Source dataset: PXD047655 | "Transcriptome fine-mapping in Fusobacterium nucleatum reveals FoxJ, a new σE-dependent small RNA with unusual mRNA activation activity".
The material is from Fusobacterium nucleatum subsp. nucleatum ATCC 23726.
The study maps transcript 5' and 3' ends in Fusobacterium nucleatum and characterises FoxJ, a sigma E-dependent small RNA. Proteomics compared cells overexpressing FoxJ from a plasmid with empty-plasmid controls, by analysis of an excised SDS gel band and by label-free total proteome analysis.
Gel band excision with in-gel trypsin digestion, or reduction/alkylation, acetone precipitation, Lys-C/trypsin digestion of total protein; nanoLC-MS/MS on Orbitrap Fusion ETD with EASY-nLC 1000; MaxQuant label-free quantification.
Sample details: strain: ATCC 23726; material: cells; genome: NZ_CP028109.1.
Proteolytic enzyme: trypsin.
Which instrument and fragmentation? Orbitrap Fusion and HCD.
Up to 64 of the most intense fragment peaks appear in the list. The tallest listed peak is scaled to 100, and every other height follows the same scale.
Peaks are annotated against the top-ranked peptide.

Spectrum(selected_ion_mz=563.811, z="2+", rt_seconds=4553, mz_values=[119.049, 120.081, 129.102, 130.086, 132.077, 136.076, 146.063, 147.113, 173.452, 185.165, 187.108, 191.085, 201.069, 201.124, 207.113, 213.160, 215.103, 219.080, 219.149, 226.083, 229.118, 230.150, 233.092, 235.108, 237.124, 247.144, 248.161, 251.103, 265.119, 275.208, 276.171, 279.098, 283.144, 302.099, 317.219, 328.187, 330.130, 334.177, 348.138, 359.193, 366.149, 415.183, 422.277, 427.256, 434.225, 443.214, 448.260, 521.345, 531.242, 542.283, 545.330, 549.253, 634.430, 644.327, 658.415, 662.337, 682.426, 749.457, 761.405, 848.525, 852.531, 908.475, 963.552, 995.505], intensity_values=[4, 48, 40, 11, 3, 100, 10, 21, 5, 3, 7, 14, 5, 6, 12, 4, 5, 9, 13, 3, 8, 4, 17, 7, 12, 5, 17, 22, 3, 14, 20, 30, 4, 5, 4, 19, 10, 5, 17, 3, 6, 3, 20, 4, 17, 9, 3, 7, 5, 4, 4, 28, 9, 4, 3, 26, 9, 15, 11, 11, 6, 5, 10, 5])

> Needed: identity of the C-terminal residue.
Lysine, i.e. K.

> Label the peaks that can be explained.
120.081 (immonium F); 129.102 (y1-H2O); 130.086 (y1-NH3); 136.076 (immonium Y); 147.113 (y1); 185.165 (internal-LV-CO); 187.108 (internal-DV-CO); 201.124 (internal-DL-CO); 213.160 (internal-LV); 215.103 (internal-DV); 219.149 (internal-VF-CO); 229.118 (internal-DL); 247.144 (internal-VF); 251.103 (a2); 275.208 (y2); 276.171 (internal-FK); 279.098 (b2); 328.187 (internal-VDL); 330.130 (internal-DVD); 422.277 (y3); 427.256 (internal-VDLV); 443.214 (internal-DVDL); 521.345 (y4); 634.430 (y5); 749.457 (y6); 848.525 (y7); 963.552 (y8)

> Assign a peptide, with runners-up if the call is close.
YDVDLVFKK
Confidence in the match: firm
Probably co-isolated: MSFVLDGETK/2 at m/z 563.78, with 219.080 (b2); 248.161 (y2); 366.149 (b3); 434.225 (y4); 549.253 (y5); 662.337 (y6); 761.405 (y7); 908.475 (y8); 995.505 (y9)